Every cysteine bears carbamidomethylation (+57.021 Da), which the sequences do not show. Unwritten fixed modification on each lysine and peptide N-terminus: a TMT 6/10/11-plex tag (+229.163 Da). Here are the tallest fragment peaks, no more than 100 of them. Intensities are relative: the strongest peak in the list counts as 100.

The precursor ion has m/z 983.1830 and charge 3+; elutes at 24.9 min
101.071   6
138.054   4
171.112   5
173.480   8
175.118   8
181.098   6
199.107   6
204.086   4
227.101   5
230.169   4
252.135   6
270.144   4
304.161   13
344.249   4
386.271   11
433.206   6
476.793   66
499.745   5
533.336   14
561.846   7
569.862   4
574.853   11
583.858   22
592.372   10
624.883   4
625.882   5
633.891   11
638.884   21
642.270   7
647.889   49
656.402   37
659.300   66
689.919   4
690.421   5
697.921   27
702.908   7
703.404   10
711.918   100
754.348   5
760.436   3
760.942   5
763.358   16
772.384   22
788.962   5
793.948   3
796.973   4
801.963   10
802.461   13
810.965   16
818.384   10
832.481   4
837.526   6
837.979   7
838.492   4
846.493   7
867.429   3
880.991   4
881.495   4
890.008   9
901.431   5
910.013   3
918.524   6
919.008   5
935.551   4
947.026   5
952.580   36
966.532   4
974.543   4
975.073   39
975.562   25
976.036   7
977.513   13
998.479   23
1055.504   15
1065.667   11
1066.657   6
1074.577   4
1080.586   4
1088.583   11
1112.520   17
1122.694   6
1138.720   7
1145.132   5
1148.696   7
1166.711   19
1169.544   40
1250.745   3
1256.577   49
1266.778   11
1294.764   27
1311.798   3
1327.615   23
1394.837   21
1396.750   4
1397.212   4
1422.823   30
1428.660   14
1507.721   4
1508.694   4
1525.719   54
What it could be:
  RPAGLLDLTQQPTASGGGPELPEEER (confidence 0.99)
Theoretical neutral mass: 2946.5250 Da; Error: +0.7 ppm; Explained intensity: 79%; Bonds covered: 19 of 25; From protein: Chitinase (CHLRE_01g002787v5, A0A2K3E4S5); Protein positions: 3507-3532; Taxon: Chlamydomonas reinhardtii; Observed mass: 2946.527 Da; Stretches of unproven order: P2-D7, P22-E23
Ions assigned: 101.071 imm(Q), 171.112 int(GL), 175.118 y1, 181.098 int(PT-H2O), 199.107 int(PT), 227.101 int(PE), 230.169 cleaved tag, 252.135 int(PTA-H2O), 270.144 int(PTA), 304.161 y2, 386.271 b1, 433.206 y3, 476.793 b7^2, 499.745 y8^2, 533.336 b8^2, 574.853 b9-H2O^2, 583.858 b9^2, 638.884 b10-H2O^2, 642.270 y5-NH3, 647.889 b10^2, 659.300 y5, 702.908 b11-H2O^2, 703.404 b11-NH3^2, 711.918 b11^2, 754.348 y15-H2O^2, 760.436 b12^2, 760.942 b12^2 M+1, 763.358 y15^2, 772.384 y6, 801.963 b13-H2O^2, 802.461 b13-NH3^2, 810.965 b13^2, 818.384 y16-H2O^2, 837.979 b14-NH3^2, 846.493 b14^2, 880.991 b15-H2O^2, 881.495 b15-NH3^2, 890.008 b15^2, 901.431 y7, 918.524 b16^2, 935.551 b7-NH3, 947.026 b17^2, 952.580 b7, 966.532 b18-H2O^2, 977.513 precursor-NH3^3, 998.479 y8, 1055.504 y9, 1065.667 b8, 1088.583 b20^2, 1112.520 y10, 1138.720 a9, 1145.132 b21^2, 1148.696 b9-H2O, 1166.711 b9, 1169.544 y11, 1256.577 y12, 1266.778 a10, 1294.764 b10, 1327.615 y13, 1394.837 a11, 1422.823 b11, 1428.660 y14, 1507.721 y15-H2O, 1508.694 y15-NH3, 1525.719 y15

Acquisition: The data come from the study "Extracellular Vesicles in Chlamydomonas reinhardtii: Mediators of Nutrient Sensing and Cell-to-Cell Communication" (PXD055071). The sample was taken from Chlamydomonas reinhardtii. Sample conditions: material: extracellular vesicles from culture medium. The digest was prepared with trypsin. The measurements used Orbitrap Fusion as the mass spectrometer and HCD for fragmentation.